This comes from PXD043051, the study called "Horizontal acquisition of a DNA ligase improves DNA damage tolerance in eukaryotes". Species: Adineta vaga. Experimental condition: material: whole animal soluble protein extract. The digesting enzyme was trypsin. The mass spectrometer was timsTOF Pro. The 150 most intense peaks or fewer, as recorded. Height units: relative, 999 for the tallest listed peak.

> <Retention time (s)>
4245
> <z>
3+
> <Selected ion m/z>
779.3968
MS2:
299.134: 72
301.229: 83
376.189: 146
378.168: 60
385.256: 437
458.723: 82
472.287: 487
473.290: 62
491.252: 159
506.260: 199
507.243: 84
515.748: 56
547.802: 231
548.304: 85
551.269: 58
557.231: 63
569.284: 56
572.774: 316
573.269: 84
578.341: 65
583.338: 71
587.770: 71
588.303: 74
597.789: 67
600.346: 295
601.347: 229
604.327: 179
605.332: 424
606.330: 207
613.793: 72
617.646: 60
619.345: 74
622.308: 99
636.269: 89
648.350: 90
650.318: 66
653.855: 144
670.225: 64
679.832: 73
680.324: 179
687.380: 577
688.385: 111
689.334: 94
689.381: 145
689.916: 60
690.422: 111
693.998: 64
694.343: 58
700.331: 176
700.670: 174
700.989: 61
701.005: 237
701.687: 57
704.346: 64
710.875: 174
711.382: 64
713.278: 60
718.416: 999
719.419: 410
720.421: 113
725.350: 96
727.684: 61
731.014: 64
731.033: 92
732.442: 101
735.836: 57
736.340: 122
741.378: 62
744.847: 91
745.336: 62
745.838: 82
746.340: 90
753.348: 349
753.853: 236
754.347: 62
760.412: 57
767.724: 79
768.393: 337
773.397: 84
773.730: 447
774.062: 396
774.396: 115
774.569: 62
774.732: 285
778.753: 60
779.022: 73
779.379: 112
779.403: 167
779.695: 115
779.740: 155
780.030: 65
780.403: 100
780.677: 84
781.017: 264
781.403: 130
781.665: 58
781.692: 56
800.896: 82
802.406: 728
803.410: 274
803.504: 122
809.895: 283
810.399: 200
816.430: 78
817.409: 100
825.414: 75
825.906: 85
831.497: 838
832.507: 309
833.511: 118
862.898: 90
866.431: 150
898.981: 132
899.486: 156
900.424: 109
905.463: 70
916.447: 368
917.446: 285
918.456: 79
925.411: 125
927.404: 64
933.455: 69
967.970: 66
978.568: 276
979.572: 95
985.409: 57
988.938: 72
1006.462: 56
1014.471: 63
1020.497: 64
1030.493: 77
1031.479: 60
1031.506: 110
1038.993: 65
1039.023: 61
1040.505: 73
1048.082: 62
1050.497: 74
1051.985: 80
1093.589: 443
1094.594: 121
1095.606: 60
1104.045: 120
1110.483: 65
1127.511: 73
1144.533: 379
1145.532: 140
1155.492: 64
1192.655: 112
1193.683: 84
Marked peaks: internal IFD (376.189), internal YDV (378.168), y3 (385.256), y8^2 (458.723), y4 (472.287), y4 iso1 (473.290), internal YDVI (491.252), b4 (506.260), y9-NH3^2 (507.243), y9^2 (515.748), y10^2 (572.774), b5-NH3 (588.303), y5 (600.346), y5 iso1 (601.347), b5 (605.332), b5 iso1 (606.330), y11-NH3^2 (613.793), y11^2 (622.308), b11^2 (653.855), y6 (687.380), y6 iso1 (688.385), a6 (690.422), b12^2 (710.875), b12^2 iso1 (711.382), b6 (718.416), b6 iso1 (719.419), b6 iso2 (720.421), y13-NH3^2 (744.847), y13^2 (753.348), y13^2 iso1 (753.853), y13^2 iso2 (754.347), precursor-H2O^3 (773.397), precursor-NH3^3 (773.730), precursor-NH3^3 iso1 (774.062), precursor-NH3^3 iso2 (774.396), precursor-NH3^3 iso3 (774.732), precursor^3 (779.403), precursor^3 iso1 (779.740), y14-H2O^2 (800.896), y7 (802.406), y7 iso1 (803.410), a7 (803.504), y14^2 (809.895), y14^2 iso1 (810.399), b14^2 (825.414), b7 (831.497), b7 iso1 (832.507), b7 iso2 (833.511), y15^2 (866.431), y8 (916.447), y8 iso1 (917.446), y8 iso2 (918.456), b17-NH3^2 (967.970), b8 (978.568), b8 iso1 (979.572), y9 (1030.493), b9 (1093.589), b9 iso1 (1094.594), b9 iso2 (1095.606), y10-NH3 (1127.511), y10 (1144.533), y10 iso1 (1145.532), b10 (1192.655)
Leading candidate: VKYDVIIFDVNNNDSQSPLR
How sure: 0.99
Other contenders: -
Theoretical neutral mass: 2335.1808 Da
Error: -5.2 ppm
Intensity explained: 64%
Bonds covered: 14 of 19
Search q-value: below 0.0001
Order taken from the database: V1-D4, P18-R20